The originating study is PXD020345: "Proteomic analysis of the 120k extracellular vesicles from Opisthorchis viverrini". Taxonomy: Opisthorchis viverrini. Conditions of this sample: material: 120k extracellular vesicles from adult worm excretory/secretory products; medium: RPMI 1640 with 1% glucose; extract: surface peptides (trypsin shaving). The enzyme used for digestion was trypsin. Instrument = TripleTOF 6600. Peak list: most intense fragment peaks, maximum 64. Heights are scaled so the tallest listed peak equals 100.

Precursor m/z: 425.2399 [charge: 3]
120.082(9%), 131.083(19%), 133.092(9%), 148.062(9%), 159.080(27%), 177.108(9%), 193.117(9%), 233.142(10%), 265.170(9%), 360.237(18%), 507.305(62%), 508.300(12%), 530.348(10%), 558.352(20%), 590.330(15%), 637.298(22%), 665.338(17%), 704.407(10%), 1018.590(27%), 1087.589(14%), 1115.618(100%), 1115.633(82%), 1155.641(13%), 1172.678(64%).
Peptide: TGPNLNGLFGRK (0.90)
PTMs: none
Formula: C56H92N18O16
Theoretical neutral mass: 1272.6939 Da
Cleavages seen: 4 of 11
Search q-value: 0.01
Taxon: Opisthorchis viverrini
Annotated peaks:
* 360.24 = y3
* 507.31 = y4
* 1018.59 = y9
* 1115.63 = y10
* 1155.64 = y11-NH3
* 637.30 = b7-NH3
* 131.08 = a2
* 120.08 = imm(F)